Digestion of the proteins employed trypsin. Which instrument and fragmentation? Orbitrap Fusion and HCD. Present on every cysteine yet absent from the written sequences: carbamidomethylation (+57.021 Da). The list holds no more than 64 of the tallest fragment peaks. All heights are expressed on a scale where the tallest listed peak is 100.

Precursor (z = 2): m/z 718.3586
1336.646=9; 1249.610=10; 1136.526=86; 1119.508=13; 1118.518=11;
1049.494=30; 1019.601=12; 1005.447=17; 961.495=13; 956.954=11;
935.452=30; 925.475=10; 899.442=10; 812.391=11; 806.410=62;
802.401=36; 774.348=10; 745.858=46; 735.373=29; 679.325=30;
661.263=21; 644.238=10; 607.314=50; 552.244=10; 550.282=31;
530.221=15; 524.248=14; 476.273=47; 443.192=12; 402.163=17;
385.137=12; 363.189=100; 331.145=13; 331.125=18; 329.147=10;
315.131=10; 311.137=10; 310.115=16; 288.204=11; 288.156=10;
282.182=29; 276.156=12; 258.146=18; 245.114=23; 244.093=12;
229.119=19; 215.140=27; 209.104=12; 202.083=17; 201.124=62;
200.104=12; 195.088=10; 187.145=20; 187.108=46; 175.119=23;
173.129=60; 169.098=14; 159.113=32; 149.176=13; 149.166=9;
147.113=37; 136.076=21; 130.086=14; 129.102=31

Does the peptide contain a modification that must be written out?
No, there is none to report.

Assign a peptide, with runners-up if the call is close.
VSISNEAQMISEK
Estimated confidence: high
Also possible: none found

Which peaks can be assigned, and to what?
129.102 = y1-H2O; 130.086 = y1-NH3; 147.113 = y1; 159.113 = a2; 169.098 = b2-H2O; 173.129 = int(SI-CO); 187.108 = b2; 200.104 = int(AQ); 201.124 = int(SI); 202.083 = int(SN); 244.093 = int(NE); 258.146 = y2-H2O; 276.156 = y2; 282.182 = b3-H2O; 288.156 = int(SIS); 311.137 = int(EAQ-H2O); 315.131 = int(NEA); 329.147 = int(EAQ); 331.125 = int(SNE); 331.145 = int(AQM); 363.189 = y3; 402.163 = int(SNEA); 443.192 = int(NEAQ); 476.273 = y4; 607.314 = y5; 735.373 = y6; 806.410 = y7; 935.452 = y8; 1049.494 = y9; 1118.518 = y10-H2O; 1119.508 = y10-NH3; 1136.526 = y10; 1249.610 = y11; 1336.646 = y12